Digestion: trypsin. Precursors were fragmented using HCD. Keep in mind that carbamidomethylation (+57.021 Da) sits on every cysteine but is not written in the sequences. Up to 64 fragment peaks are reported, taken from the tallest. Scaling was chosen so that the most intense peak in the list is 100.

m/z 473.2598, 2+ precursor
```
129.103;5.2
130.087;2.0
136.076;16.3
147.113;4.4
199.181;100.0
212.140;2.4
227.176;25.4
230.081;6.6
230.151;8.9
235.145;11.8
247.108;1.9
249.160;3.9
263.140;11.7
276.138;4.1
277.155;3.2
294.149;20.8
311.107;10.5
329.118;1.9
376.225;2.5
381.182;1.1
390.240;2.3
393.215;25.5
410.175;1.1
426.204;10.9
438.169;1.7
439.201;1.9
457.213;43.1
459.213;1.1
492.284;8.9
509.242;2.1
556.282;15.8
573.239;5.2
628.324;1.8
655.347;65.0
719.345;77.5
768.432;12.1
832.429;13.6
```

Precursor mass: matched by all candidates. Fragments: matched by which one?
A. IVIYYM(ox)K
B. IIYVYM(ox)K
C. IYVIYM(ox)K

Selected: B, IIYVYM(ox)K.

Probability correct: 99%
Fragment assignments: a2 (199.181) | y5 (719.345) | y5-CH4SO (655.347) | y3 (457.213) | y3-CH4SO (393.215) | b2 (227.176) | y2 (294.149) | Imm-Y (136.076) | y4 (556.282) | y6 (832.429) | y6-CH4SO (768.432) | int(YV-CO) (235.145) | int(YV) (263.140) | int(YVY) (426.204) | int(YM(ox)) (311.107) | y2-CH4SO (230.151) | y4-CH4SO (492.284) | int(YVYM(ox)) (573.239) | y1-H2O (129.103) | y1 (147.113) | y2-H2O (276.138) | int(IY-CO) (249.160) | int(IY) (277.155) | int(IYV) (376.225) | b3 (390.240) | y1-NH3 (130.087) | y3-H2O (439.201) | int(VYM(ox)) (410.175)